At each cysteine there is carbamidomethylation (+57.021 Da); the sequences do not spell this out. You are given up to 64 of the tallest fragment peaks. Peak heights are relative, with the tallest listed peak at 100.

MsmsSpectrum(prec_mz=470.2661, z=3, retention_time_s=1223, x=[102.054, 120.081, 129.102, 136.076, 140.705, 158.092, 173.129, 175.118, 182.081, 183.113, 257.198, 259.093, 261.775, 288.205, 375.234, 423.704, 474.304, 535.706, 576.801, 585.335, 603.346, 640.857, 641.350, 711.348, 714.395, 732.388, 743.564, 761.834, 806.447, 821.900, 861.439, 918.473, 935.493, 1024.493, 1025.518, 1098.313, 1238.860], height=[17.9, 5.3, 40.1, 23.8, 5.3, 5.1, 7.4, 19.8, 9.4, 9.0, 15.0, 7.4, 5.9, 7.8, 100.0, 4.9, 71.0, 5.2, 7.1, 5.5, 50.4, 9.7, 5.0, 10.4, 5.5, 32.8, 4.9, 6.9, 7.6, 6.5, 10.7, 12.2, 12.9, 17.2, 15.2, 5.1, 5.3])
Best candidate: KKKYEEEVSLR
Assignment confidence: almost certain
Formula: C62H105N17O20
Calculated monoisotopic mass: 1407.7722 Da
Precursor mass error: +3.0 ppm
Annotation: 102.05 is imm. E, 129.10 is b2(2+), 136.08 is imm. Y, 158.09 is y1-NH3, 175.12 is y1, 257.20 is b2, 259.09 is internal EE, 288.21 is y2, 375.23 is y3, 474.30 is y4, 576.80 is y9(2+), 585.34 is y5-H2O, 603.35 is y5, 640.86 is y10(2+), 732.39 is y6, 806.45 is b6, 861.44 is y7, 918.47 is b7-NH3, 935.49 is b7, 1024.49 is y8

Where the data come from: In terms of species, the sample is from Homo sapiens. Fragmentation type: HCD.